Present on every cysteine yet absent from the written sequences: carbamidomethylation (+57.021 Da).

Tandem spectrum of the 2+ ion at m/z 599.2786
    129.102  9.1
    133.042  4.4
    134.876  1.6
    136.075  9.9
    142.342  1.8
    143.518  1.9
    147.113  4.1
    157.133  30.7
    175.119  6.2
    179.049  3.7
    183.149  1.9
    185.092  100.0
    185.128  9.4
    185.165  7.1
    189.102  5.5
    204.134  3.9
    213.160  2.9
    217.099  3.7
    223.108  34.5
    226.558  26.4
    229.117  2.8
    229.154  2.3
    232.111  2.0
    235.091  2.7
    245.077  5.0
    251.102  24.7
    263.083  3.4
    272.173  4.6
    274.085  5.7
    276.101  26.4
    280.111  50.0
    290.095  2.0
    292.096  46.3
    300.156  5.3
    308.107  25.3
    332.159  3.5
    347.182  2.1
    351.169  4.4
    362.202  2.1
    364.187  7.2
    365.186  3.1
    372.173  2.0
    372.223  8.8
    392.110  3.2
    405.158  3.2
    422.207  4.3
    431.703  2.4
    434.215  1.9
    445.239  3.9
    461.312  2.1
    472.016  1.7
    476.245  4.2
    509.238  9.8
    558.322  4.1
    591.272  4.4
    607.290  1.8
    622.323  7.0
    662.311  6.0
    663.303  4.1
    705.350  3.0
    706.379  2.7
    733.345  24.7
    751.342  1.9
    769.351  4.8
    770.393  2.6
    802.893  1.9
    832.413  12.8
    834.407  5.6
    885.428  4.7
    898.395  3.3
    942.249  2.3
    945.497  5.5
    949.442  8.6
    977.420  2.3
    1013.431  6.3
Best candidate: ALDEM[+15.9949]LSAM[+15.9949]GK
Posterior probability: 90%
Could also be: none
Mods: oxidation on M5 and oxidation on M9
Chemical formula: C48H84N12O19S2
Precursor error: +0.8 ppm
Explained intensity: 17%
Source protein: Adenylate kinase (adk, A0ABX5QRF6)
Residues: 95-105
Order taken from the database: A1-L2, E4-M5
Explained peaks: 147.11 -> y1, 204.13 -> y2, 351.17 -> y3, 422.21 -> y4, 509.24 -> y5, 622.32 -> y6, 898.40 -> y8, 1013.43 -> y9, 185.13 -> b2, 300.16 -> b3, 129.10 -> y1-H2O, 445.24 -> y5-CH4SO, 558.32 -> y6-CH4SO, 751.34 -> y7-H2O, 834.41 -> y8-CH4SO, 157.13 -> a2

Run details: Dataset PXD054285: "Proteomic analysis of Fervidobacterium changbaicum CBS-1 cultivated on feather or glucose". The sample was sourced from Fervidobacterium changbaicum. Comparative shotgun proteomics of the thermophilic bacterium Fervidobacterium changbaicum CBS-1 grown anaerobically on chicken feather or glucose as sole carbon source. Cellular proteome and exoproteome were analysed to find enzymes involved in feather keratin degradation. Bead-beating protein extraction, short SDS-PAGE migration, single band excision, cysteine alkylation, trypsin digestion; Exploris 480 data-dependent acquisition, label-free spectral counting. Digestion of the proteins employed trypsin. MS used: Orbitrap Exploris 480.